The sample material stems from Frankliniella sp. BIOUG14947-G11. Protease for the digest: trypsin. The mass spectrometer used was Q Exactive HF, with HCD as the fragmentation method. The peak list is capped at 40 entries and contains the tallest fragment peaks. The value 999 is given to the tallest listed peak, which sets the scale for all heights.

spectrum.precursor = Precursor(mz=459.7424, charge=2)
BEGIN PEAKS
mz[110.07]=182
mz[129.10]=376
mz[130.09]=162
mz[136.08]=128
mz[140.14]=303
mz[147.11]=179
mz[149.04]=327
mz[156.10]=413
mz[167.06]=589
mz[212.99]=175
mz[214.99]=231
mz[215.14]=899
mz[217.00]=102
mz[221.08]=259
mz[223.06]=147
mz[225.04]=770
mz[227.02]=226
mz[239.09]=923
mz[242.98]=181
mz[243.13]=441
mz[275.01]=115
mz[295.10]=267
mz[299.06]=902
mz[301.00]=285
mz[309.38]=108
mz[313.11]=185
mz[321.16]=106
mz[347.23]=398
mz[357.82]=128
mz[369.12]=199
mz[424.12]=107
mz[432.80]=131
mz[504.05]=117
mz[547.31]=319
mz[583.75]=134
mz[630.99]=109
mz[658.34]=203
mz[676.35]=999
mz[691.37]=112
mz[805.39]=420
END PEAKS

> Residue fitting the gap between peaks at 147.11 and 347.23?
Observed difference: 200.12. Matching residue: lysine (K) with lactylation. Residue mass: 200.12.

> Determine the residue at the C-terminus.
That is lysine (K).

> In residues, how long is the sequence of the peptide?
Residues: 7.

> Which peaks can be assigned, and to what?
y1 147.11, y2 347.23, y4 547.31, y5 676.35, y6 805.39, b2 243.13, y1-H2O 129.10, y1-NH3 130.09, y5-H2O 658.34, a2 215.14

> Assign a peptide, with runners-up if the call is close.
* LEEAEK(+72.02)K	90%

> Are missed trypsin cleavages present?
None were missed.

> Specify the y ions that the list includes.
y1, y2, y4, y5 and y6.